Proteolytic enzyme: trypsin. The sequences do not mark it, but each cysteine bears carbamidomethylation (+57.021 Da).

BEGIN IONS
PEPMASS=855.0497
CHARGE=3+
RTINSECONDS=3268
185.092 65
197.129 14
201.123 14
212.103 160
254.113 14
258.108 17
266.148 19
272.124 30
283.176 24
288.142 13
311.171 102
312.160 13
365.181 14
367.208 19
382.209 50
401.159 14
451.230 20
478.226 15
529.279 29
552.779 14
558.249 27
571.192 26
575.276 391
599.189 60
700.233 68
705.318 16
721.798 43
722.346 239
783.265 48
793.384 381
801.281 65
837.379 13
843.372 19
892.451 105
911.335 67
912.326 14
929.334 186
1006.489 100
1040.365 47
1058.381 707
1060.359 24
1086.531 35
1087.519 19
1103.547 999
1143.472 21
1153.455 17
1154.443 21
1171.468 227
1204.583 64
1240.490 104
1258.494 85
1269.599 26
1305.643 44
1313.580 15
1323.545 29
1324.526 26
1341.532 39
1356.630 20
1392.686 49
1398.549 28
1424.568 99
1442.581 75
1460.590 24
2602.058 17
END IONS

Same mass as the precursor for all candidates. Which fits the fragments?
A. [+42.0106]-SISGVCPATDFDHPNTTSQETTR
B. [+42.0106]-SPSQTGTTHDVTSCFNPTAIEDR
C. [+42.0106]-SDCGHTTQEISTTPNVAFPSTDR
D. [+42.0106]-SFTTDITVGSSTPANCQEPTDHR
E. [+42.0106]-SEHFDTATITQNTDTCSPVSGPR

Answer: C
Looking at matched b and y ions, we get 0 for A, 0 for B, 19 for C, 0 for D and 0 for E.

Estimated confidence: 99%
Fragment annotation: 185.09 = internal-PS | 201.12 = internal-IS | 212.10 = internal-PN | 258.11 = internal-QE | 288.14 = y5 2+ | 311.17 = internal-PNV | 382.21 = internal-PNVA | 478.23 = y4 | 529.28 = internal-PNVAF | 558.25 = y5-NH3 | 571.19 = a5 | 575.28 = y5 | 599.19 = b5 | 700.23 = b6 | 705.32 = y6-NH3 | 721.80 = b13-H2O 2+ | 722.35 = y6 | 783.27 = b7-H2O | 793.38 = y7 | 801.28 = b7 | 892.45 = y8 | 911.34 = b8-H2O | 912.33 = b8-NH3 | 929.33 = b8 | 1006.49 = y9 | 1040.37 = b9-H2O | 1058.38 = b9 | 1086.53 = y10-NH3 | 1103.55 = y10 | 1143.47 = a10 | 1153.46 = b10-H2O | 1154.44 = b10-NH3 | 1171.47 = b10 | 1204.58 = y11 | 1240.49 = b11-H2O | 1258.49 = b11 | 1305.64 = y12 | 1341.53 = b12-H2O | 1392.69 = y13 | 1442.58 = b13-H2O | 1460.59 = b13